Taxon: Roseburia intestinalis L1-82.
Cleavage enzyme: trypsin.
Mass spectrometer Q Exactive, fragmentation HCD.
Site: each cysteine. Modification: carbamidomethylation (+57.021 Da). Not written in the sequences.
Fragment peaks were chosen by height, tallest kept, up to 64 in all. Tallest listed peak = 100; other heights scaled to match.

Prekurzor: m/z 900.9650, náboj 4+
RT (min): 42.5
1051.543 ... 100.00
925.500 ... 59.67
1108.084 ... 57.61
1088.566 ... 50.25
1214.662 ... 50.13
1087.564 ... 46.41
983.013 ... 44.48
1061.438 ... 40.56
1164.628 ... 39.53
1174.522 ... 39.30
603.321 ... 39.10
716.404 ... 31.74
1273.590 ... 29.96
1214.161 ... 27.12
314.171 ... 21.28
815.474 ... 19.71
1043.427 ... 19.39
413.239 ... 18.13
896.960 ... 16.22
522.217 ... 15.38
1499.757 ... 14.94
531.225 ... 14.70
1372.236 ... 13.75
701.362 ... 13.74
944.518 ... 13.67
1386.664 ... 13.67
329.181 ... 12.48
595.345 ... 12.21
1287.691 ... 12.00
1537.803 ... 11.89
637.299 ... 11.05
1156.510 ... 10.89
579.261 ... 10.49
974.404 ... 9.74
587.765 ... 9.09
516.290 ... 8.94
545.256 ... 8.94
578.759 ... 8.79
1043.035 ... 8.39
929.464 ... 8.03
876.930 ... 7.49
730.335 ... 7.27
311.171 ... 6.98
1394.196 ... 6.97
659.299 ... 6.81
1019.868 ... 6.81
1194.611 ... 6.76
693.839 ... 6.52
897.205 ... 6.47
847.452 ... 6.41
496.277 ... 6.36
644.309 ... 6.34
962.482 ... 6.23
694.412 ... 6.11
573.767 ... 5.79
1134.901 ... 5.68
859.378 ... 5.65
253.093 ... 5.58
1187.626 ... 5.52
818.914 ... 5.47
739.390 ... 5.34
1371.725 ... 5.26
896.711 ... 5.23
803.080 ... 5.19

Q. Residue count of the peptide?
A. 32 residues.

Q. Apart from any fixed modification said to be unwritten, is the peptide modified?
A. No, none.

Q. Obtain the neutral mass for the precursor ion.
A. Take the m/z, subtract 1.00728, multiply what remains by 4, and you get 3599.831 Da.

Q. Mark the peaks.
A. 253.093 (int HD), 311.171 (b3-H2O), 329.181 (b3), 516.290 (y4), 522.217 (b10-H2O^2), 531.225 (b10^2), 545.256 (b5), 578.759 (b11-H2O^2), 579.261 (b11-H2O^2 iso1), 587.765 (b11^2), 603.321 (y5), 637.299 (b12^2), 659.299 (b6), 693.839 (b13^2), 701.362 (y18^3), 716.404 (y6), 730.335 (b7), 803.080 (b22^3), 815.474 (y7), 818.914 (b15^2), 847.452 (y14^2), 859.378 (b8), 896.711 (precursor-NH3^4), 896.960 (precursor-NH3^4 iso1), 897.205 (precursor-NH3^4 iso2), 925.500 (y16^2), 929.464 (b25^3), 944.518 (y8), 962.482 (b26^3), 974.404 (b9), 983.013 (y17^2), 1043.035 (y18-NH3^2), 1043.427 (b10-H2O), 1051.543 (y18^2), 1061.438 (b10), 1108.084 (y19^2), 1156.510 (b11-H2O), 1164.628 (y20^2), 1174.522 (b11), 1194.611 (y10), 1214.161 (y21^2), 1214.662 (y21^2 iso1), 1273.590 (b12), 1371.725 (y24^2), 1372.236 (y24^2 iso1), 1386.664 (b13), 1499.757 (b14), 1537.803 (y13)

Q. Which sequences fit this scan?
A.
1. KAESENAEDSIVLLHDGVRPFVSYEVISNNIR: near certain, 99%

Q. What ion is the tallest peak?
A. The m/z 1051.543 peak is y18^2, meaning the last 18 residues (HDGVRPFVSYEVISNNIR), charge 2+.

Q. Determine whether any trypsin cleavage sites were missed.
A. 1 left uncut: after K1.